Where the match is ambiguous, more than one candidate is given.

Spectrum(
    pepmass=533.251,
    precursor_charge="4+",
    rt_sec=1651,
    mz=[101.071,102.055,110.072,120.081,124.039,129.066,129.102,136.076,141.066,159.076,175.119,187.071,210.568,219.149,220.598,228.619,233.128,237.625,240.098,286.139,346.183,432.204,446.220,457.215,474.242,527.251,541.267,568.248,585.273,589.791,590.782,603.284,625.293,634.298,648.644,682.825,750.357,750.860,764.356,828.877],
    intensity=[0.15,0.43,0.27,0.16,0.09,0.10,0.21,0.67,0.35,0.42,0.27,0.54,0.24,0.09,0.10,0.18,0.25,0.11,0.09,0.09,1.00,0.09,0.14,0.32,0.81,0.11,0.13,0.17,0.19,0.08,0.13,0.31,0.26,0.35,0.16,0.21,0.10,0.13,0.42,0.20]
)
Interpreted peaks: y1 (175.119), y3 (346.183), y4 (474.242), y4^2 (237.625), y5 (603.284), y7^2 (432.204), y16^3 (648.644), b2 (187.071), b3 (286.139), b10^2 (590.782), b11^2 (634.298), b12^2 (682.825), b13^2 (764.356), b14^2 (828.877), y4-NH3 (457.215), y5-H2O (585.273), b11-H2O^2 (625.293), a2 (159.076), imm. Q (101.071), imm. E (102.055), imm. H (110.072), imm. F (120.081), imm. Y (136.076)
What it could be:
  GEVFLHNM[+15.9949]HVSPYEQGNR, confident
Intensity explained: 75%
Bond coverage: 9 of 17
Protein: SsrA-binding protein (smpB, O32230)
Protein positions: 56-73
Taxon: Bacillus subtilis
Observed mass: 2128.975 Da
Residues whose order the peaks leave open: G1-E2, F4-V10, G16-N17

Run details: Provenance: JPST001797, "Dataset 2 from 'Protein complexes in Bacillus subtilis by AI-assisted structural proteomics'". In terms of species, the sample is from Bacillus subtilis subsp. subtilis str. 168. Sample conditions: strain: 168; material: cell debris (insoluble fraction); treatment: in-cell crosslinking with DSSO; fraction: SCX 14. Cleavage enzyme: trypsin. The instrument used was Q Exactive HF.